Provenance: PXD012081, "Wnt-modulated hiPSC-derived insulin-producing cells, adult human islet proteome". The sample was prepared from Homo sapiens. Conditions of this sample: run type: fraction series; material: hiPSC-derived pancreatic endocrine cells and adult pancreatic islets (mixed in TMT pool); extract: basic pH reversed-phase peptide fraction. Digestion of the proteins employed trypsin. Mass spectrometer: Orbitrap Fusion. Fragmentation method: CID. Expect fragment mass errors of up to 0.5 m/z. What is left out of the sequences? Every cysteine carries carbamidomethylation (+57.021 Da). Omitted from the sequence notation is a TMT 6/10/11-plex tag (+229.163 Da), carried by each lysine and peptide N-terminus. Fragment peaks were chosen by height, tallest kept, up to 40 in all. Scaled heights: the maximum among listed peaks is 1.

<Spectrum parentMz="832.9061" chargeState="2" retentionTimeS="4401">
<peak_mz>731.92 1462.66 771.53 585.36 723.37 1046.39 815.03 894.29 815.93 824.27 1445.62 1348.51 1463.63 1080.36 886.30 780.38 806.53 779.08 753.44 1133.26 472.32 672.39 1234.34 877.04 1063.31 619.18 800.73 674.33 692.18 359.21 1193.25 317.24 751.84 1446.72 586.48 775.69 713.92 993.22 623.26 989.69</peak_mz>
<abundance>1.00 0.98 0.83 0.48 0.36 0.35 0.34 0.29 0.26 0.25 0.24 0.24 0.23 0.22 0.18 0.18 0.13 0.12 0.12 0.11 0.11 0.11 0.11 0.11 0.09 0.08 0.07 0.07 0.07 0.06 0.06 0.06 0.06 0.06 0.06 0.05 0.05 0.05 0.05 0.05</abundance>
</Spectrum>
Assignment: EILSVDCSTNNPS
Confidence: confident, 99%
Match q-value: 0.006 | Residues whose order the peaks leave open: P12-S13
What each peak is:
b11	1462.66
b5	771.53
b3	585.36
b7	1046.39
y8	894.29
b11-NH3	1445.62
b10	1348.51
b11 iso1	1463.63
y10	1080.36
b6	886.30
y7	779.08
b5-H2O	753.44
b8	1133.26
b2	472.32
b4	672.39
b9	1234.34
y10-NH3	1063.31
y6	619.18
b1	359.21
y11	1193.25
y3	317.24
b11-NH3 iso1	1446.72
b3 iso1	586.48
y9	993.22